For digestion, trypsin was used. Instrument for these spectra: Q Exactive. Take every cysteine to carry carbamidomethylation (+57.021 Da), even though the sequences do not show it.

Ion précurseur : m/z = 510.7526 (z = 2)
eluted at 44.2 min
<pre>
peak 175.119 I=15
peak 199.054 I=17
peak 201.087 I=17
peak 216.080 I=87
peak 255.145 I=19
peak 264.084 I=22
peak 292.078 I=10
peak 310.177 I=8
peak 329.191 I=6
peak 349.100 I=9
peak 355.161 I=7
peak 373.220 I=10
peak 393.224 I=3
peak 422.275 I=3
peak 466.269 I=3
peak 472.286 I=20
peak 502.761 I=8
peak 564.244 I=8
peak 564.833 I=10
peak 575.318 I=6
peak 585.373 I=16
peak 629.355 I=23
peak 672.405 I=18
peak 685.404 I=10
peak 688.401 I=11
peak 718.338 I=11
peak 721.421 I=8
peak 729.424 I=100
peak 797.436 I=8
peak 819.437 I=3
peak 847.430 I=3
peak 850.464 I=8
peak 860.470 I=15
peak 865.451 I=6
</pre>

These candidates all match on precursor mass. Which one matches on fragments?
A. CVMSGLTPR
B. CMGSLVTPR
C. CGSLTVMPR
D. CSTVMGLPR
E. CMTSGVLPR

Candidate B, CMGSLVTPR.

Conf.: 0.99
Matched peaks: 175.119 -> y1 | 373.220 -> y3 | 472.286 -> y4 | 585.373 -> y5 | 672.405 -> y6 | 729.424 -> y7 | 860.470 -> y8 | 292.078 -> b2 | 349.100 -> b3 | 255.145 -> y2-NH3 | 264.084 -> a2
Further peaks fit a co-eluting peptide: APEGVVGVYK, 2+, precursor 509.78. Ions: 310.177 -> y2 | 355.161 -> b4 | 466.269 -> y4 | 721.421 -> y7 | 850.464 -> y8